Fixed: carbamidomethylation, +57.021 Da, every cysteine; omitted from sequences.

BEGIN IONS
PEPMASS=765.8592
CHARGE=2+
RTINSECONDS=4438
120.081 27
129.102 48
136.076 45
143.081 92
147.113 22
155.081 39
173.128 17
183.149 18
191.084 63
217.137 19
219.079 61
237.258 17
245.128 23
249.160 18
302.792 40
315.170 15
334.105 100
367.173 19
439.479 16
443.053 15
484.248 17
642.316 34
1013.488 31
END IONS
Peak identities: 147.113 is y1, 484.248 is y4, 642.316 is y6, 1013.488 is y9, 219.079 is b2, 334.105 is b3, 129.102 is y1-H2O, 191.084 is a2, 367.173 is TGHA internal
Best candidate: SMDALEELTGHAEK
Probability correct: 90%
Other candidates: none
Molecular formula: C63H103N17O25S
Share of listed intensity explained: 49%
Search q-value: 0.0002
Protein match: Serine--tRNA ligase (serS, B4EV93)
Location: 300-313
Observed mass: 1529.704 Da
Residues whose order the peaks leave open: S1-M2, A4-L5, E6-L8, T9-G10, H11-E13

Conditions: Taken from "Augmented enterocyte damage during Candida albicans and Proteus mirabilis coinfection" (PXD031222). Species in the dataset: Candida albicans and Proteus mirabilis HI4320. Experimental condition: strain: HI4320; medium: KBM cell culture medium; treatment: none (unconditioned medium); time: 5 h. Peptides were produced with trypsin as the protease. The data come from Q Exactive HF.